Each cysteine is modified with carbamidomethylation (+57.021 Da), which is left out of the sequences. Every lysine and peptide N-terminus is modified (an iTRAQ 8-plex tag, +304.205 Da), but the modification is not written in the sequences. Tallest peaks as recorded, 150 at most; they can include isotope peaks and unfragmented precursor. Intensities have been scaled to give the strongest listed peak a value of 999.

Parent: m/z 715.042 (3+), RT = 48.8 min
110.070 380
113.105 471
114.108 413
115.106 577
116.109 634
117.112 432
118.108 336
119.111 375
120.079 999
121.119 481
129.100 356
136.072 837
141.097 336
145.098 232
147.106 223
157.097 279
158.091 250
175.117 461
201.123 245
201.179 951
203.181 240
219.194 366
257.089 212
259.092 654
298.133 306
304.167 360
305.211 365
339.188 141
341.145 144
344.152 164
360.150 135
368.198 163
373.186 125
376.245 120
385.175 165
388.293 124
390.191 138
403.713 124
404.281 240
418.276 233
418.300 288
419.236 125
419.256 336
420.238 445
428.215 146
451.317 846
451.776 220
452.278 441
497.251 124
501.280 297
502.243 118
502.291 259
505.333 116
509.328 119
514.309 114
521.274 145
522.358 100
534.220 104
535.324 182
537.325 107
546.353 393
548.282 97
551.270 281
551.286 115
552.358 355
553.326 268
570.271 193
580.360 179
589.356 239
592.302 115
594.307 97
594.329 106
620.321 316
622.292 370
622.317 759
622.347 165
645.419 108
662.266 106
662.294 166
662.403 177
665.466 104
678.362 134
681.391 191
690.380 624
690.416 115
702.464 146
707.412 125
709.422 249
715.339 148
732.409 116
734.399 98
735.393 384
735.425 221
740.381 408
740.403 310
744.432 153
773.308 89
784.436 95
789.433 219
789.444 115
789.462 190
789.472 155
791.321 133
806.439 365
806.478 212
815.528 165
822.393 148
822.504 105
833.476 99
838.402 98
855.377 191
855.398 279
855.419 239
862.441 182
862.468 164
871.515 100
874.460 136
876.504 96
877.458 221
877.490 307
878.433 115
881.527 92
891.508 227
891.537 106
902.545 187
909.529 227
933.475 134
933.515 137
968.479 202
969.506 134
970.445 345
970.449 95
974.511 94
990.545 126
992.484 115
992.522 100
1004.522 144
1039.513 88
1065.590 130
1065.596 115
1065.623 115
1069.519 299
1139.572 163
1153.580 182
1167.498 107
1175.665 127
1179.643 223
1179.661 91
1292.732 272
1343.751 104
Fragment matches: reporter at 113.105; reporter at 114.108; reporter at 115.106; reporter at 116.109; reporter at 117.112; reporter at 118.108; reporter at 119.111; reporter at 121.119; y(1)-NH3 at 158.091; y(1) at 175.117; whole tag at 305.211; b(1) at 420.238; b(2) at 551.270; y(4) at 570.271; a(3) at 594.329; b(3) at 622.317; b(4) at 735.393; y(6) at 740.381; b(5) at 806.439; y(7) at 855.398; y(16)(2+) at 862.441; b(6) at 877.490; y(8) at 968.479; b(7) at 990.545; y(9) at 1039.513; y(10) at 1153.580
First choice: DMALAAINALN[Deamidated]GIYTMR
Posterior probability: 99%
Runners-up: none
Modified residues: deamidation on N11
Elemental formula: C86[13C]7H155N24[15N]O28S2
Theoretical neutral mass: 2142.1120 Da
Explained intensity: 26%
Backbone bonds with an ion: 13 of 16

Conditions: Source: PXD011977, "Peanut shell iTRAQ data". Material from Arachis hypogaea was analysed. Conditions of this sample: run type: fraction series; material: shell; extract: high-pH reversed-phase peptide fraction; itraq channels: mixed treatment conditions. Peptides were generated by digestion with trypsin. The peptides were measured on TripleTOF 5600.